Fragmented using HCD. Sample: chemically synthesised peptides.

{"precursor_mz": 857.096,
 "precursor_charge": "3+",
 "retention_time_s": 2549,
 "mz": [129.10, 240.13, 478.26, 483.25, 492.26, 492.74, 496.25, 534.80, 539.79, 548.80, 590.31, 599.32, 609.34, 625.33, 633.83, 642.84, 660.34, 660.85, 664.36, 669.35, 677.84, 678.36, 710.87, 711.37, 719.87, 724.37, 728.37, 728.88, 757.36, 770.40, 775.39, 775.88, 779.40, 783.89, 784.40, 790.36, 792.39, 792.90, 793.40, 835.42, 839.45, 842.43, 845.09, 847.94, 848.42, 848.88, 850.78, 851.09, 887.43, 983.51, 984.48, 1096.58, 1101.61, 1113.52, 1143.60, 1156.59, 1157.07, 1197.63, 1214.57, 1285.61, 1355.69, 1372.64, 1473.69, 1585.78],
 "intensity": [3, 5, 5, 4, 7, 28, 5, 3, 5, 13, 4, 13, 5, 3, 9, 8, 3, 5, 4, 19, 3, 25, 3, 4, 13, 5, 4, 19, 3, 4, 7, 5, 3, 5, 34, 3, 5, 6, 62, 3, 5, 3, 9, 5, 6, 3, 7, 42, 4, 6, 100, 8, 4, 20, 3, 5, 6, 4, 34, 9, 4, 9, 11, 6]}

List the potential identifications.
#1 EKPRMNNILTSATEPYDLSFSR: secure

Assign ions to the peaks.
b2-H2O+ at 240.13 | b8-H2O++ at 483.25 | b8++ at 492.26 | y8++ at 492.74 | y4+ at 496.25 | b9-H2O++ at 539.79 | b9++ at 548.80 | b10-H2O++ at 590.31 | b10++ at 599.32 | y5+ at 609.34 | b11-H2O++ at 633.83 | b11++ at 642.84 | b12-H2O++ at 669.35 | b12++ at 678.36 | b13-H2O++ at 719.87 | y6+ at 724.37 | b13++ at 728.88 | b14-H2O++ at 784.40 | b14++ at 793.40 | precursor-H2O+++ at 851.09 | y7+ at 887.43 | b8+ at 983.51 | y8+ at 984.48 | b9+ at 1096.58 | y9+ at 1113.52 | b10+ at 1197.63 | y10+ at 1214.57 | y11+ at 1285.61 | b12+ at 1355.69 | y12+ at 1372.64 | y13+ at 1473.69 | b14+ at 1585.78

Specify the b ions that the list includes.
b8, b9, b10, b11, b12, b13 and b14.